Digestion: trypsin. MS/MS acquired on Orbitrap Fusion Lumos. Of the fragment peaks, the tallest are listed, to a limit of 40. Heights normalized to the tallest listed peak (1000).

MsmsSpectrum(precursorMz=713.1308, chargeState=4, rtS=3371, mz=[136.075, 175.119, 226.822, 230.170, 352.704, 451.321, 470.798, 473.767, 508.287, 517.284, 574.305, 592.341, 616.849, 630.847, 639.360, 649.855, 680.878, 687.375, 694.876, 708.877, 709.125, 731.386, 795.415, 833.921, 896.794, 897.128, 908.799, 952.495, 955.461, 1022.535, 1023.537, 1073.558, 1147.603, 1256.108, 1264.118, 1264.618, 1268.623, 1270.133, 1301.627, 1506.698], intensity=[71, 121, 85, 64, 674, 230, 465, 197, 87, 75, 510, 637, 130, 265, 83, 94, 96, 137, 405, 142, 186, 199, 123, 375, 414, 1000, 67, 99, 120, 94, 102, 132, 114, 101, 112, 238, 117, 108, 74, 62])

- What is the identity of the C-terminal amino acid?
  Arginine, written R.

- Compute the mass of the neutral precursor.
  2848.494 Da, the result of (m/z minus 1.00728) times 4.

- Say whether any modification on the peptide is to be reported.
  Yes. Modification(s): a TMTpro tag on the N-terminus and a TMTpro tag on K15.

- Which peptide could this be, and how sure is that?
  [+304.2071]-RQDIESNLQYDAGDK[+304.2071]GIYR
Match confidence: very strong, 99%

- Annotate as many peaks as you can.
  b3²⁺ (352.704); y8²⁺ (592.341); b7²⁺ (574.305); y5²⁺ (470.798); b9²⁺ (694.876); b11²⁺ (833.921); b8²⁺ (630.847); y10²⁺ (731.386); b5²⁺ (473.767); parent-NH3⁴⁺ 13C (709.125); parent-NH3⁴⁺ (708.877); b3-NH3 (687.375); y16²⁺ (1073.558); y11²⁺ (795.415); y1 (175.119); b14²⁺ (955.461); b7 (1147.603); y14²⁺ (952.495); y9²⁺ (649.855); y4 (508.287); b6²⁺ (517.284); immonium Y (136.075)

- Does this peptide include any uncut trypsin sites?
  2: after R1 and K15.